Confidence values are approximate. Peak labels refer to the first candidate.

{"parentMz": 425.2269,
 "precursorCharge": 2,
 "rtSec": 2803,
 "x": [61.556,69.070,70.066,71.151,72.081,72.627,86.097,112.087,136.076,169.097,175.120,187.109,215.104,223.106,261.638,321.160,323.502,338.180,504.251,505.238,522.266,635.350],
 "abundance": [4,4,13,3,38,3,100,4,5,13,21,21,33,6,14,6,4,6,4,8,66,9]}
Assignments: y1 at 175.12 | y2 at 338.18 | y4 at 522.27 | y4²⁺ at 261.64 | y5 at 635.35 | b2 at 215.10 | y2-NH3 at 321.16 | y4-H2O at 504.25 | y4-NH3 at 505.24 | a2 at 187.11 | Imm-P at 70.07 | Imm-V at 72.08 | Imm-L/I at 86.10 | Imm-R-NH3 at 112.09 | Imm-Y at 136.08
Suggested sequence: VDIPSYR
Confidence: 95%
Modifications: none
Formula: C38H60N10O12
Error: +0.0 ppm
Source protein: Small ribosomal subunit protein uS4 (rpsD, P66565)
Residues: 127-133
Taxon: Streptococcus pneumoniae
Precursor neutral mass: 848.439 Da

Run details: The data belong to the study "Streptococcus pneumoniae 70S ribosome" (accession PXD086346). Organism: Streptococcus pneumoniae TIGR4. Sample conditions: strain: TIGR4; material: purified 70S ribosome; extract: in-gel trypsin digest, three gel slices. The protease here was trypsin. Spectrometer: Q Exactive HF.